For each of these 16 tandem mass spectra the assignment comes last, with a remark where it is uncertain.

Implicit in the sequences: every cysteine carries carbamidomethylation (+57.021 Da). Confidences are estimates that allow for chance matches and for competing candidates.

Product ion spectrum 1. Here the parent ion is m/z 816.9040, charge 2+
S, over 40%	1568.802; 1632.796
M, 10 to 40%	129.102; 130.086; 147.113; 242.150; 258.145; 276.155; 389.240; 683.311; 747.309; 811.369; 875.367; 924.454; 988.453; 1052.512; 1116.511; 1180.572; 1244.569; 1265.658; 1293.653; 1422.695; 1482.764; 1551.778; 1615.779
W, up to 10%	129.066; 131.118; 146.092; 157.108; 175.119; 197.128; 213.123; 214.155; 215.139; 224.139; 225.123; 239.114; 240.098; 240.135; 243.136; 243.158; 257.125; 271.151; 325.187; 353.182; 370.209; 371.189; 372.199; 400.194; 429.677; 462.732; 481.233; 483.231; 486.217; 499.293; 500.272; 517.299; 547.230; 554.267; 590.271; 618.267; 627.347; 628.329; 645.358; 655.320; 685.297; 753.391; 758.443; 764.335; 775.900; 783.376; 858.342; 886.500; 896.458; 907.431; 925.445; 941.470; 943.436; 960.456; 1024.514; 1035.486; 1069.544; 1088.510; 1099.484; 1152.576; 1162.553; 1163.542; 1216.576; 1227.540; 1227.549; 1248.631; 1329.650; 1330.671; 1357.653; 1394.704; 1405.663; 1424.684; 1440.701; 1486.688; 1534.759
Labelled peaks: 147.113 y1; 276.155 y2; 389.240 y3; 517.299 y4; 645.358 y5; 758.443 y6; 886.500 y7; 271.151 b2; 400.194 b3; 547.230 b4; 618.267 b5; 747.309 b6; 875.367 b7; 988.453 b8; 1116.511 b9; 1244.569 b10; 1357.653 b11; 1486.688 b12; 129.102 y1-H2O; 130.086 y1-NH3; 258.145 y2-H2O; 499.293 y4-H2O; 500.272 y4-NH3; 627.347 y5-H2O; 628.329 y5-NH3; 1069.544 y9-NH3; 483.231 b4-CH4SO; 554.267 b5-CH4SO; 683.311 b6-CH4SO; 811.369 b7-CH4SO; 858.342 b7-NH3; 429.677 b7-NH3²⁺; 924.454 b8-CH4SO; 486.217 b8-NH3²⁺; 1052.512 b9-CH4SO; 1099.484 b9-NH3; 1180.572 b10-CH4SO; 1227.540 b10-NH3; 1293.653 b11-CH4SO; 1422.695 b12-CH4SO; 243.158 a2; 372.199 a3; 590.271 a5; 960.456 a8; 1088.510 a9; 1216.576 a10; 1329.650 a11; 1632.796 precursor; 370.209 int(QLQ)
Top hit: RNEM[+15.9949]AEQLQQLEK (99%)

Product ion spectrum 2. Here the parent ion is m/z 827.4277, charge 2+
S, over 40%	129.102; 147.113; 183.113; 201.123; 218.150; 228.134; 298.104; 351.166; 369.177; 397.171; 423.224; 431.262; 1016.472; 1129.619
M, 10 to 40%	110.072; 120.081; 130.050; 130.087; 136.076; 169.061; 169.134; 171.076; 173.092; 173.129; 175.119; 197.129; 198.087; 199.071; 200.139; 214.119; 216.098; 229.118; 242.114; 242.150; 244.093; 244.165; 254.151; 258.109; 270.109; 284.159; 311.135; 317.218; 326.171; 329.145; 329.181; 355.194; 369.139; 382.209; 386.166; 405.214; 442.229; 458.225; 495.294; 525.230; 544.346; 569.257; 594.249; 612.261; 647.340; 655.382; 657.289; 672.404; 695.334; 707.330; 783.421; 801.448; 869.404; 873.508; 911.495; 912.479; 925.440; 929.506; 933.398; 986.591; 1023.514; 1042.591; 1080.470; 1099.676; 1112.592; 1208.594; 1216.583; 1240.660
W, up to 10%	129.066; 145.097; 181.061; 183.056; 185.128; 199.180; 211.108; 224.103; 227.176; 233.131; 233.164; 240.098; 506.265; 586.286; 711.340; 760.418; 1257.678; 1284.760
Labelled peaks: 147.113 y1; 218.150 y2; 317.218 y3; 431.262 y4; 544.346 y5; 672.404 y6; 801.448 y7; 929.506 y8; 1042.591 y9; 1129.619 y10; 1257.678 y11; 169.061 b2; 298.104 b3; 397.171 b4; 525.230 b5; 612.261 b6; 129.102 y1-H2O; 130.087 y1-NH3; 200.139 y2-H2O; 201.123 y2-NH3; 655.382 y6-NH3; 911.495 y8-H2O; 912.479 y8-NH3; 1112.592 y10-NH3; 1240.660 y11-NH3; 594.249 b6-H2O; 707.330 b7-H2O; 270.109 a3; 369.177 a4; 329.181 int(QSL); 386.166 int(QEQ); 458.225 int(SLQE)
Top hit: [-17.0265]-QGEVQSLQEQLNVAK (99%)

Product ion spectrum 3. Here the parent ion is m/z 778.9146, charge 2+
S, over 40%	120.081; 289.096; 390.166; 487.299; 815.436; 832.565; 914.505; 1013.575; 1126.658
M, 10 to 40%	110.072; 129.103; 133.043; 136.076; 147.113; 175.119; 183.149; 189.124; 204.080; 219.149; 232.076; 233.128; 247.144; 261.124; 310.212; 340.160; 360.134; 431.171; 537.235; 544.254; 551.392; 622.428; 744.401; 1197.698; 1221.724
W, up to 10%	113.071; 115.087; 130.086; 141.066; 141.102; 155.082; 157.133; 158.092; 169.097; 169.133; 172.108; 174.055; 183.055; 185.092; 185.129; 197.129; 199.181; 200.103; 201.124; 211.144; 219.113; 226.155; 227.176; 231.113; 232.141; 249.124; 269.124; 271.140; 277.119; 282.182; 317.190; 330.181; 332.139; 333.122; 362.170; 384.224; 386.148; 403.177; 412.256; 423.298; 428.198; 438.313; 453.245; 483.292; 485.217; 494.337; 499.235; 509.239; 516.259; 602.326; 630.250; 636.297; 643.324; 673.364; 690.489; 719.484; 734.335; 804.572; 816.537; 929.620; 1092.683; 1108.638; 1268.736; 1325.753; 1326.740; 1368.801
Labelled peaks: 175.119 y1; 232.141 y2; 487.299 y5; 602.326 y6; 673.364 y7; 744.401 y8; 815.436 y9; 914.505 y10; 1013.575 y11; 1126.658 y12; 1197.698 y13; 1268.736 y14; 1325.753 y15; 232.076 b2; 289.096 b3; 360.134 b4; 431.171 b5; 544.254 b6; 643.324 b7; 158.092 y1-NH3; 1108.638 y12-H2O; 133.043 a1; 204.080 a2; 332.139 a4; 403.177 a5; 516.259 a6; 200.103 int(AGA); 271.140 int(AGAA)
Top hit: CAGAALVVAAADALAGR (99%)

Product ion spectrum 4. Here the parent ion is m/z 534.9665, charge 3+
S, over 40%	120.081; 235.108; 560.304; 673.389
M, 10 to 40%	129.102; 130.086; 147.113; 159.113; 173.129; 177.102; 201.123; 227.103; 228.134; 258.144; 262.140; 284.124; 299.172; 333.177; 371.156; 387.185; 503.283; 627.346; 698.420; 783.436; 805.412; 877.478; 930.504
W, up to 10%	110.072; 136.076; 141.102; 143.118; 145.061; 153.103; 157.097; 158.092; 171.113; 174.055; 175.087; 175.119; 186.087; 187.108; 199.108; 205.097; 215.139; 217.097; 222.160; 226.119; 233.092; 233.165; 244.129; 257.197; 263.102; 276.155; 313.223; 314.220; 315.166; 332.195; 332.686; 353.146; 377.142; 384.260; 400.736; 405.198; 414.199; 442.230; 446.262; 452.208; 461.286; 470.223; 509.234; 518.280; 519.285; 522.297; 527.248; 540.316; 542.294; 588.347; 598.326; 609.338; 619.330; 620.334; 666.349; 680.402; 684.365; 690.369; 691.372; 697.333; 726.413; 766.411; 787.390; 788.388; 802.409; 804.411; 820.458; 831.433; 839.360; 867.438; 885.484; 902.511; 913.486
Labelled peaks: 147.113 y1; 262.140 y2; 333.177 y3; 446.262 y4; 503.283 y5; 560.304 y6; 673.389 y7; 820.458 y8; 877.478 y9; 257.197 b2; 129.102 b2²⁺; 540.316 b5; 627.346 b6; 726.413 b7; 783.436 b8; 930.504 b9; 522.297 b10²⁺; 130.086 y1-NH3; 244.129 y2-H2O; 315.166 y3-H2O; 542.294 y6-H2O; 609.338 b6-H2O; 766.411 b8-NH3; 913.486 b9-NH3; 698.420 a7; 902.511 a9; 143.118 int(LG-CO); 145.061 int(GS); 157.097 int(VG); 159.113 int(SV-CO); 171.113 int(LG); 177.102 int(GF-CO); 187.108 int(SV); 199.108 int(PE-CO); 205.097 int(GF); 227.103 int(PE); 228.134 int(LGG); 284.124 int(PEG); 299.172 int(GGLA); 371.156 int(PEGS); 470.223 int(PEGSV); 527.248 int(PEGSVG); 120.081 imm. F
Top hit: KKPEGSVGFLGGLADK (99%)

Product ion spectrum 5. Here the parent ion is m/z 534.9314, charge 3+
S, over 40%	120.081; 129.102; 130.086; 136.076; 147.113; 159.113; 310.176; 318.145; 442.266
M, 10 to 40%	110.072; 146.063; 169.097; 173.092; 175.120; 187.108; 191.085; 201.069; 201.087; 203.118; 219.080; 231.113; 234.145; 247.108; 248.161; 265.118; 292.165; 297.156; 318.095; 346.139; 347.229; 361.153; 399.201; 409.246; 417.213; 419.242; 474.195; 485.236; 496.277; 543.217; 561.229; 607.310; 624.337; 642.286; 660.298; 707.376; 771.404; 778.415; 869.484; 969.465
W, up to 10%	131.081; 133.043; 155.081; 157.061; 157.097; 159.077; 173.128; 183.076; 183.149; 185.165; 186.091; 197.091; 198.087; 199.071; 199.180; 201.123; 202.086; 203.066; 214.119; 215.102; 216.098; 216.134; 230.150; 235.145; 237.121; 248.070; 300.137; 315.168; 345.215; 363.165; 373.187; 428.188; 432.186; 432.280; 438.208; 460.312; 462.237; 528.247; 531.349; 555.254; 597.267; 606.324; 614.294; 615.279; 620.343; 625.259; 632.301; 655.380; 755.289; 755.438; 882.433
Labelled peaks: 147.113 y1; 248.161 y2; 432.280 y4; 531.349 y5; 755.438 y7; 869.484 y8; 462.237 y13³⁺; 219.080 b2; 318.145 b3; 129.102 y1-H2O; 130.086 y1-NH3; 230.150 y2-H2O; 201.069 b2-H2O; 300.137 b3-H2O; 191.085 a2; 110.072 imm. H
Top hit: MSVSDDVNSHVLATK (99%)

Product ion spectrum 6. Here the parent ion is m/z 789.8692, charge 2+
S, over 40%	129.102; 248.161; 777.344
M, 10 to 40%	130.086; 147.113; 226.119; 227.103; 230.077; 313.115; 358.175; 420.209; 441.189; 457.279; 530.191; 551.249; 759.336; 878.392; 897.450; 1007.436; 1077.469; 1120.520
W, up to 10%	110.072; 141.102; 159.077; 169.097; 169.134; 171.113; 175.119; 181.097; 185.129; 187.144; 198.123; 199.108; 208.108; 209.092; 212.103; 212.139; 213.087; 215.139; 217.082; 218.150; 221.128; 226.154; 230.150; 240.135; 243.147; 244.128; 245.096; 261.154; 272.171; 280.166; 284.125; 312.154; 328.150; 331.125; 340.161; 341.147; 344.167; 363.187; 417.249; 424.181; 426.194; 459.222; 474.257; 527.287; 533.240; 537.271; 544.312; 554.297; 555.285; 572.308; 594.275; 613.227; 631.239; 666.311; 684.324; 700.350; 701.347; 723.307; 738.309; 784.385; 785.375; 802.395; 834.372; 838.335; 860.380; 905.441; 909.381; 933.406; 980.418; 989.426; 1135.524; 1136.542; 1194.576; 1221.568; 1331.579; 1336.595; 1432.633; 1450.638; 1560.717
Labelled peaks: 147.113 y1; 248.161 y2; 363.187 y3; 420.209 y4; 551.249 y5; 777.344 y7; 878.392 y8; 1007.436 y9; 1120.520 y10; 1221.568 y11; 1336.595 y12; 1450.638 y13; 243.147 b2; 358.175 b3; 459.222 b4; 572.308 b5; 701.347 b6; 802.395 b7; 1331.579 b12; 1432.633 b13; 129.102 y1-H2O; 130.086 y1-NH3; 230.150 y2-H2O; 533.240 y5-H2O; 759.336 y7-H2O; 860.380 y8-H2O; 989.426 y9-H2O; 226.119 b2-NH3; 340.161 b3-H2O; 341.147 b3-NH3; 554.297 b5-H2O; 684.324 b6-NH3; 784.385 b7-H2O; 785.375 b7-NH3; 544.312 a5; 171.113 int(TP-CO); 181.097 int(TP-H2O); 187.144 int(TI-CO); 199.108 int(TP); 209.092 int(PE-H2O); 215.139 int(TI); 217.082 int(DT); 227.103 int(PE); 230.077 int(ND); 313.115 int(NDT-H2O); 328.150 int(ETP); 331.125 int(NDT); 530.191 int(PEMGD); 631.239 int(PEMGDT)
Top hit: KNDTIETPEMGDTK (99%)

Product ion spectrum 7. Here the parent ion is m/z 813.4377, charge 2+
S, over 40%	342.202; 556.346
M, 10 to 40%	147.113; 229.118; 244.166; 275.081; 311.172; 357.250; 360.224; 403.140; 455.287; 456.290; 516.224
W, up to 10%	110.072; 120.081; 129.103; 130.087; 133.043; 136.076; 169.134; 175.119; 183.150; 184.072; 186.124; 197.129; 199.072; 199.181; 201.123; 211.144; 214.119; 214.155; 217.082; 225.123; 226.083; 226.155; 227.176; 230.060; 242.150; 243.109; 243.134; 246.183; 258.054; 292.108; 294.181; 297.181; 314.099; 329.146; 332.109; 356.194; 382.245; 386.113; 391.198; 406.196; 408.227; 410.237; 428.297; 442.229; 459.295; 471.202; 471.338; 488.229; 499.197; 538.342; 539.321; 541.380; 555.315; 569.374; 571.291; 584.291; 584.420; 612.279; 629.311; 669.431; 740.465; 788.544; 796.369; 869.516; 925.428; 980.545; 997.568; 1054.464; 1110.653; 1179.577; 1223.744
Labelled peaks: 147.113 y1; 246.183 y2; 360.224 y3; 459.295 y4; 556.346 y5; 669.431 y6; 740.465 y7; 869.516 y8; 997.568 y9; 1110.653 y10; 1223.744 y11; 275.081 b2; 403.140 b3; 516.224 b4; 629.311 b5; 129.103 y1-H2O; 130.087 y1-NH3; 539.321 y5-NH3; 980.545 y9-NH3; 258.054 b2-NH3; 386.113 b3-NH3; 499.197 b4-NH3; 612.279 b5-NH3; 133.043 a1; 488.229 a4; 311.172 int(PVN); 329.146 int(QEA); 356.194 int(NQL); 410.237 int(PVNV); 442.229 int(IQEA)
Top hit: CNQLIQEAIPVNVK (99%)

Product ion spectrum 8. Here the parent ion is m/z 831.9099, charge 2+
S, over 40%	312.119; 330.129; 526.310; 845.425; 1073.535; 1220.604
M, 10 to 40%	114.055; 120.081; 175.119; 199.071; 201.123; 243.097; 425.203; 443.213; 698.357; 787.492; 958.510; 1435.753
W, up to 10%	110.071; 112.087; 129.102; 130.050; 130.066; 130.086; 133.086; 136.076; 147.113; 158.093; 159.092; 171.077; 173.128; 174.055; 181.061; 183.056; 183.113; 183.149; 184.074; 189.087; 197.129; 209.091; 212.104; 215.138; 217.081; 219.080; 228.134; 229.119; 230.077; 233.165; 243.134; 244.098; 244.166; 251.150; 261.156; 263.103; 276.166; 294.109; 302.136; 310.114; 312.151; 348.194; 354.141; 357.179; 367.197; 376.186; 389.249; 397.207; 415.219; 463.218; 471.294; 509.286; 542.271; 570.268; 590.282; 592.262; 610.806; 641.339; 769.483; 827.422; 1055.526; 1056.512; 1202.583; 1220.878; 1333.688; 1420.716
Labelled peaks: 175.119 y1; 276.166 y2; 389.249 y3; 526.310 y4; 641.339 y5; 698.357 y6; 845.425 y7; 958.510 y8; 1073.535 y9; 1220.604 y10; 610.806 y10²⁺; 1333.688 y11; 1420.716 y12; 114.055 b1; 243.097 b2; 330.129 b3; 443.213 b4; 590.282 b5; 158.093 y1-NH3; 509.286 y4-NH3; 827.422 y7-H2O; 1055.526 y9-H2O; 1056.512 y9-NH3; 1202.583 y10-H2O; 312.119 b3-H2O; 425.203 b4-H2O; 302.136 a3; 415.219 a4; 173.128 int(SL-CO); 183.113 int(SL-H2O); 189.087 int(ES-CO); 197.129 int(LT-H2O); 199.071 int(ES-H2O); 201.123 int(SL); 215.138 int(LT); 217.081 int(ES); 229.119 int(DI); 251.150 int(HL); 263.103 int(FD); 310.114 int(GDH); 348.194 int(SLF); 376.186 int(LFD); 463.218 int(SLFD); 110.071 imm. H; 112.087 imm. R-NH3; 120.081 imm. F
Top hit: [+42.0106]-AESLFDIFGDHLTR (50%); [+42.0106]-AESLFDIFGDHITR (50%)
I/L variants: identical fragment masses.

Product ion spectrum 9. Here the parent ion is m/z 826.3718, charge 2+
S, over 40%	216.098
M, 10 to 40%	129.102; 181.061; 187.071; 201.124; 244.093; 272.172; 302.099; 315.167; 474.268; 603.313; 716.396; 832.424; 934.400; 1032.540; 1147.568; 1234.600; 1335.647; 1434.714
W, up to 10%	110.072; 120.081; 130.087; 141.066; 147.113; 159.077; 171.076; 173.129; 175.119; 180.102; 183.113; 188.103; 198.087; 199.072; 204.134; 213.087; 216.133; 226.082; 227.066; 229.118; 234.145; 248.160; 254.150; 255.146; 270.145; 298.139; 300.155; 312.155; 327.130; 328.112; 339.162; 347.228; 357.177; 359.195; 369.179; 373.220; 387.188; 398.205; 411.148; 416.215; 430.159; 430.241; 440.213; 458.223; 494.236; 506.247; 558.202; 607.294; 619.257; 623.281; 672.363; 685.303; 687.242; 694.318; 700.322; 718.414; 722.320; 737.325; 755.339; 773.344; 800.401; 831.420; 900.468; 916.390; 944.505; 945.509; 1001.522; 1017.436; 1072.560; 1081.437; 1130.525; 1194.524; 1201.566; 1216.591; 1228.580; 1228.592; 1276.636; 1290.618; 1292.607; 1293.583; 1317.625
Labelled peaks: 147.113 y1; 248.160 y2; 506.247 y4; 607.294 y5; 722.320 y6; 934.400 y8; 1081.437 y9; 1194.524 y10; 159.077 b2; 387.188 b4; 458.223 b5; 129.102 y1-H2O; 130.087 y1-NH3; 359.195 y3-H2O; 916.390 y8-H2O; 1017.436 y9-CH4SO; 1130.525 y10-CH4SO; 1201.566 y11-CH4SO; 141.066 b2-H2O; 254.150 b3-H2O; 369.179 b4-H2O; 440.213 b5-H2O
Top hit: GTLDALM[+15.9949]PDDTEETK (99%)

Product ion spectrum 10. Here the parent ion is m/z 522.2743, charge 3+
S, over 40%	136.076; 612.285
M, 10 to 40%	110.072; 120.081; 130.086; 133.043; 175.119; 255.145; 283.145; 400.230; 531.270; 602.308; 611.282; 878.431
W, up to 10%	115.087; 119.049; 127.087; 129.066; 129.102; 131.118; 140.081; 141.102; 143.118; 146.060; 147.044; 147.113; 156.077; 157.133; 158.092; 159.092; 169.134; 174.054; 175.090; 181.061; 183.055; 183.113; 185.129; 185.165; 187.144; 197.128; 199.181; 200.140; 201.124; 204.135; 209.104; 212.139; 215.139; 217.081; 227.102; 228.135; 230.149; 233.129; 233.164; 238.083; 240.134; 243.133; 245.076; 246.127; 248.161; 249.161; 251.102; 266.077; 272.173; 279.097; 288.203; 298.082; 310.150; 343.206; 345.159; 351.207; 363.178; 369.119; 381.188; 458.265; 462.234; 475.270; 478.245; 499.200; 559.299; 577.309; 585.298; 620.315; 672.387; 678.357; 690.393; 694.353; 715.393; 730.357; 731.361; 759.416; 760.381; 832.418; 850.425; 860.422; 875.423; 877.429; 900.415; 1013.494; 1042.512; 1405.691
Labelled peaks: 175.119 y1; 272.173 y2; 343.206 y3; 400.230 y4; 531.270 y5; 602.308 y6; 715.393 y7; 875.423 y8; 209.104 b2; 310.150 b3; 381.188 b4; 478.245 b5; 577.309 b6; 690.393 b7; 850.425 b8; 158.092 y1-NH3; 255.145 y2-NH3; 363.178 b4-H2O; 559.299 b6-H2O; 672.387 b7-H2O; 832.418 b8-H2O; 345.159 int(CLA); 110.072 imm. H; 133.043 imm. C(cam)
Top hit: AHTAPVLCLAMGAPR (99%)

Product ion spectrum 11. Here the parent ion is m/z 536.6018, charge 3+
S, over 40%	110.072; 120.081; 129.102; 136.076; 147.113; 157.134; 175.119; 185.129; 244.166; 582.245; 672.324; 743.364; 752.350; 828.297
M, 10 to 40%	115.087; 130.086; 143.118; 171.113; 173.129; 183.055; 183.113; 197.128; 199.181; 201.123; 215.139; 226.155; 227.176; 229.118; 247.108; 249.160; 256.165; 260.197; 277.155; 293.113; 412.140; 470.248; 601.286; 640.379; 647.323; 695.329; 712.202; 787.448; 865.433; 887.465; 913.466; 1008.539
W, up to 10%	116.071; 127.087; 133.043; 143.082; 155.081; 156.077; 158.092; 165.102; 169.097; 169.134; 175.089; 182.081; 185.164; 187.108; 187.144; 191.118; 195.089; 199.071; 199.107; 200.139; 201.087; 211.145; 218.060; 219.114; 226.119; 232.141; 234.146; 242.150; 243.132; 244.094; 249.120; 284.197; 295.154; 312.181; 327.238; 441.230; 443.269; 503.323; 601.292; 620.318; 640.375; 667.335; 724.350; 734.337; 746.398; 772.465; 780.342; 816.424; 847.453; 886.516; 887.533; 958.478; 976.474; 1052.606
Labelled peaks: 175.119 y1; 312.181 y2; 470.248 y4; 601.286 y5; 672.324 y6; 743.364 y7; 913.466 y9; 195.089 b2; 412.140 b4; 582.245 b6; 695.329 b7; 752.350 b8; 865.433 b9; 158.092 y1-NH3; 295.154 y2-NH3; 1008.539 y10-H2O; 734.337 b8-H2O; 667.335 a7; 242.150 int(GLA); 256.165 int(LAA); 284.197 int(LGL); 110.072 imm. H; 133.043 imm. C(cam)
Top hit: HGGCLGLGLAAMGTHR (99%)

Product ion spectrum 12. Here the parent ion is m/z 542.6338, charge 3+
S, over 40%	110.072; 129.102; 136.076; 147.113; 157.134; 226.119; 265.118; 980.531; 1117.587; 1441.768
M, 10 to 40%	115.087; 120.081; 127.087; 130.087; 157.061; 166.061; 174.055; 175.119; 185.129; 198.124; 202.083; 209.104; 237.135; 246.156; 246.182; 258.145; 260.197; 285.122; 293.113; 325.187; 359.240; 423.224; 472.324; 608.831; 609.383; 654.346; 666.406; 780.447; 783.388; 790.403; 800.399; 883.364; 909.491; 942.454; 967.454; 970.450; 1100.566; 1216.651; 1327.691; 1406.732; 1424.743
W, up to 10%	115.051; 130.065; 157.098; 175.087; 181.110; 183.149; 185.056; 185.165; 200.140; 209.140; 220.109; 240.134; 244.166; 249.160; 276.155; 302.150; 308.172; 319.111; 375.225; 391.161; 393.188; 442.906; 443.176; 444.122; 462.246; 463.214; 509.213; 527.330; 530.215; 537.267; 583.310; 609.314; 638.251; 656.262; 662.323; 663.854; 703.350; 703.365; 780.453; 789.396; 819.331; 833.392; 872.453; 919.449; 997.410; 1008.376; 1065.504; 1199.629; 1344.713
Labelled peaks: 175.119 y1; 246.156 y2; 359.240 y3; 472.324 y4; 609.383 y5; 666.406 y6; 780.447 y7; 909.491 y8; 980.531 y9; 1117.587 y10; 1216.651 y11; 608.831 y11²⁺; 1344.713 y12; 1441.768 y13; 185.129 b2; 1100.566 y10-NH3; 1199.629 y11-NH3; 1327.691 y12-NH3; 663.854 y12-H2O²⁺; 1424.743 y13-NH3; 157.134 a2; 181.110 int(HA-CO); 198.124 int(PQ-CO); 209.104 int(HA); 209.140 int(VH-CO); 226.119 int(PQ); 237.135 int(VH); 308.172 int(VHA); 325.187 int(PQV); 462.246 int(PQVH); 662.323 int(PQVHAE); 110.072 imm. H
Top hit: ALPQVHAENGHIIAR (99%)

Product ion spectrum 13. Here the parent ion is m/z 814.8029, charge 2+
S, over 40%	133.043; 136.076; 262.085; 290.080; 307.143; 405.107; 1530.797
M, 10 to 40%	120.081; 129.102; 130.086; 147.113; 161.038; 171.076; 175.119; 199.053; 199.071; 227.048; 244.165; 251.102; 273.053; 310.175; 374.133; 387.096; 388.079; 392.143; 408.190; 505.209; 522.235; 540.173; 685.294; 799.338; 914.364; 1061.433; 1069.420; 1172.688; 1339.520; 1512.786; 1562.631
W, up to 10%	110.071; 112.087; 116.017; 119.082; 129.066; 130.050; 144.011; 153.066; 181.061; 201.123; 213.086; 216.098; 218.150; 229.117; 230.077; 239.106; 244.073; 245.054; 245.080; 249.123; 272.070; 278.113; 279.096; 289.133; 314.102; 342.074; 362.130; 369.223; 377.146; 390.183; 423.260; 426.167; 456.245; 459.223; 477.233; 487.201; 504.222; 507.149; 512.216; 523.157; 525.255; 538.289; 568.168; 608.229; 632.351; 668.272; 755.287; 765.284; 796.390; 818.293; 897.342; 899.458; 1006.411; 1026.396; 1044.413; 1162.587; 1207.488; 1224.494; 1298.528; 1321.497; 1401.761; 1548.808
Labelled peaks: 147.113 y1; 307.143 y2; 408.190 y3; 522.235 y4; 685.294 y5; 799.338 y6; 914.364 y7; 1061.433 y8; 1224.494 y9; 1339.520 y10; 290.080 b2; 405.107 b3; 568.168 b4; 129.102 y1-H2O; 130.086 y1-NH3; 289.133 y2-H2O; 390.183 y3-H2O; 504.222 y4-H2O; 505.209 y4-NH3; 668.272 y5-NH3; 897.342 y7-NH3; 1044.413 y8-NH3; 272.070 b2-H2O; 387.096 b3-H2O; 133.043 a1; 262.085 a2; 540.173 a4; 216.098 int(NT); 230.077 int(DN); 251.102 int(DY-CO); 278.113 int(NY); 279.096 int(DY); 377.146 int(FDN); 426.167 int(DYF); 120.081 imm. F; 136.076 imm. Y
Top hit: CEDYFDNYNTCK (99%)

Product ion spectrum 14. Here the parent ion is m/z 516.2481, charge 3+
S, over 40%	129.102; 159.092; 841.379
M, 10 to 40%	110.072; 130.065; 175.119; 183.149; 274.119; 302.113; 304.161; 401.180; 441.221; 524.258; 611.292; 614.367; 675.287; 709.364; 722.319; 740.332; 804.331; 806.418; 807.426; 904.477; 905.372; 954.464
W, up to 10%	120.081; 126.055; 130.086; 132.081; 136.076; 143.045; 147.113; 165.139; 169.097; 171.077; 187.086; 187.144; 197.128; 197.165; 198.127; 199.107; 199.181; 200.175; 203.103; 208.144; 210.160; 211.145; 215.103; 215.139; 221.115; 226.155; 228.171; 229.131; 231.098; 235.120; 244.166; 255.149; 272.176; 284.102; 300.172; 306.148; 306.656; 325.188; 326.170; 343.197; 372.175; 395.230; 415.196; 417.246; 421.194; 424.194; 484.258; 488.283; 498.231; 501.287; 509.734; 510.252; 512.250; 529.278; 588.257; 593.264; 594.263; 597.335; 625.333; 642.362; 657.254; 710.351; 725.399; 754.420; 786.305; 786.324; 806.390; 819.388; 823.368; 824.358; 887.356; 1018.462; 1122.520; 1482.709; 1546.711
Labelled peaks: 175.119 y1; 304.161 y2; 441.221 y3; 221.115 y3²⁺; 588.257 y4; 675.287 y5; 804.331 y6; 905.372 y7; 1018.462 y8; 509.734 y8²⁺; 228.171 b2; 343.197 b3; 529.278 b4; 642.362 b5; 424.194 y3-NH3; 524.258 y4-CH4SO; 611.292 y5-CH4SO; 740.332 y6-CH4SO; 786.324 y6-H2O; 841.379 y7-CH4SO; 954.464 y8-CH4SO; 594.263 y9-NH3²⁺; 210.160 b2-H2O; 211.145 b2-NH3; 325.188 b3-H2O; 326.170 b3-NH3; 512.250 b4-NH3; 625.333 b5-NH3; 725.399 b6-H2O; 200.175 a2; 614.367 a5; 401.180 int(VDW); 415.196 int(DWL); 110.072 imm. H; 159.092 imm. W
Top hit: KVDWLTESM[+15.9949]HER (99%)

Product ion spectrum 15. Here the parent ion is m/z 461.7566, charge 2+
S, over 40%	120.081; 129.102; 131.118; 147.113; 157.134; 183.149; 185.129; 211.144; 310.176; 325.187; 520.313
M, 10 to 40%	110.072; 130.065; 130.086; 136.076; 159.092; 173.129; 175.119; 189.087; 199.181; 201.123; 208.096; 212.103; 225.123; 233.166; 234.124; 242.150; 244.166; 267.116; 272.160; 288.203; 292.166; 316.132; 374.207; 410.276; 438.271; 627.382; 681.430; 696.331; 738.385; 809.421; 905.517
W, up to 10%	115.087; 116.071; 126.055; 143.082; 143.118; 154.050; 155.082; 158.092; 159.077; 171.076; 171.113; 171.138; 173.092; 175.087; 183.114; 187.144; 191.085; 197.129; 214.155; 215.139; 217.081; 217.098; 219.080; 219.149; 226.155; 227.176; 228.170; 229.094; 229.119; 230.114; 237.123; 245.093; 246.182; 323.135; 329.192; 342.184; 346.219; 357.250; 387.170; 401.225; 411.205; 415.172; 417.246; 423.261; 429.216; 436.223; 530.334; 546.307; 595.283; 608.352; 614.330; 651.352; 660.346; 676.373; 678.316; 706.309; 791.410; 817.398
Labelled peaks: 147.113 y1; 310.176 y2; 423.261 y3; 520.313 y4; 651.352 y5; 738.385 y6; 809.421 y7; 185.129 b2; 272.160 b3; 129.102 y1-H2O; 130.086 y1-NH3; 292.166 y2-H2O; 791.410 y7-H2O; 157.134 a2; 244.166 a3; 316.132 int(SMP); 342.184 int(MPI); 374.207 int(PIY); 387.170 int(ASMP); 429.216 int(SMPI); 136.076 imm. Y
Top hit: LASMPIYK (99%)

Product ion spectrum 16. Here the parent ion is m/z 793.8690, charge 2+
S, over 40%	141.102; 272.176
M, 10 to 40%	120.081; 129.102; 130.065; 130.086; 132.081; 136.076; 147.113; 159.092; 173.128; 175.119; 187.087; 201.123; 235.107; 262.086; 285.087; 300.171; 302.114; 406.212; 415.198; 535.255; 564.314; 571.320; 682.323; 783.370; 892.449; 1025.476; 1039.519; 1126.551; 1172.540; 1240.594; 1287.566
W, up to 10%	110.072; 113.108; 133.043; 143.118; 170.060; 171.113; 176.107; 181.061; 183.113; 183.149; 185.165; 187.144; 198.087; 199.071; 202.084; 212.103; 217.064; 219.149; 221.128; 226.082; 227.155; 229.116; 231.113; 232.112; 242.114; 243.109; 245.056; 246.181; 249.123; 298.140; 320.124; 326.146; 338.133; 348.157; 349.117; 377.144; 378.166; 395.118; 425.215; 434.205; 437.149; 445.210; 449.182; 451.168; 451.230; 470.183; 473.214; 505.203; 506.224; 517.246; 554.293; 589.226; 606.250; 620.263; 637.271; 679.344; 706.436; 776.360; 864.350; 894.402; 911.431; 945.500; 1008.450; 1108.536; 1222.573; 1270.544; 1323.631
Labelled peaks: 147.113 y1; 246.181 y2; 406.212 y3; 535.255 y4; 682.323 y5; 783.370 y6; 911.431 y7; 1025.476 y8; 1172.540 y9; 1287.566 y10; 300.171 b2; 415.198 b3; 129.102 y1-H2O; 130.086 y1-NH3; 517.246 y4-H2O; 894.402 y7-NH3; 1008.450 y8-NH3; 1270.544 y10-NH3; 272.176 a2; 377.144 int(DFN); 378.166 int(TFE); 437.149 int(FEC); 449.182 int(WDF); 505.203 int(DFNQ); 506.224 int(QTFE); 120.081 imm. F; 133.043 imm. C(cam); 159.092 imm. W
Top hit: LWDFNQTFECVK (99%)

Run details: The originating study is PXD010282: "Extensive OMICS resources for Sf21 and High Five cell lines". Species listed for the study: Spodoptera frugiperda and Trichoplusia ni. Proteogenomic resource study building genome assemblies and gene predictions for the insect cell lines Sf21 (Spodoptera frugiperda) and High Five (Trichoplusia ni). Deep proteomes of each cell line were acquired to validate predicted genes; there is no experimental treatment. Cleavage enzyme: trypsin. Fragment m/z values are singly charged equivalents where a charge could be assigned, and as recorded otherwise.